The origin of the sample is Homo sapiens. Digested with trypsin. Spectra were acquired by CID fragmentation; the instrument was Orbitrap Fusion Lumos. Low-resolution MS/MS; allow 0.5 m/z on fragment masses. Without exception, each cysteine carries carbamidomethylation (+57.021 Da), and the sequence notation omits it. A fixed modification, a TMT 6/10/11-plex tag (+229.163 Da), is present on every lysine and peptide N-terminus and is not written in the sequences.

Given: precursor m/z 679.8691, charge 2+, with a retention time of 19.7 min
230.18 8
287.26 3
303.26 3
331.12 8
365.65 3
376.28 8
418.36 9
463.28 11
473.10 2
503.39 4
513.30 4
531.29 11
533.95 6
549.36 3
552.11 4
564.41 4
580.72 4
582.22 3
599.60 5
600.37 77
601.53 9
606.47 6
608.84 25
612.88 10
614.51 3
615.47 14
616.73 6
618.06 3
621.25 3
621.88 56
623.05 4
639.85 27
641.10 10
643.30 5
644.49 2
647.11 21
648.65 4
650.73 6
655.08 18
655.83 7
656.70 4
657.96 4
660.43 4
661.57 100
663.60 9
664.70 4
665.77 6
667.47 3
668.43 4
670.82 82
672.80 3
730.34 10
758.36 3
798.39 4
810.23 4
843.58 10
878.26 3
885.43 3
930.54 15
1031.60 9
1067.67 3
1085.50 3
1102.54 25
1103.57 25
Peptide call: TSLS[+79.9663]PTSK [secure]
PTMs: phosphorylation on S4; Chemical formula: C50[13C]8H102N11[15N]2O21P; Intensity explained: 50%; Backbone bonds with an ion: 7 of 7; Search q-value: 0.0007; Protein: EH domain-binding protein 1 (EHBP1, Q8NDI1); Protein positions: 756-763; Measured neutral mass: 1357.724 Da
Fragment ions:
* 303.26 = a(1)
* 331.12 = b(1)
* 376.28 = y(1)
* 418.36 = b(2)
* 463.28 = y(2)
* 503.39 = a(3)
* 513.30 = b(3)-H2O
* 531.29 = b(3)
* 564.41 = y(3)
* 600.37 = b(4)-H3PO4
* 601.53 = b(4)-H3PO4 isotope
* 643.30 = y(4)-H2O
* 661.57 = y(4)
* 670.82 = precursor-H2O^2
* 730.34 = y(5)-H3PO4
* 798.39 = b(6)-H3PO4
* 843.58 = y(6)-H3PO4
* 878.26 = b(6)-H2O
* 885.43 = b(7)-H3PO4
* 930.54 = y(7)-H3PO4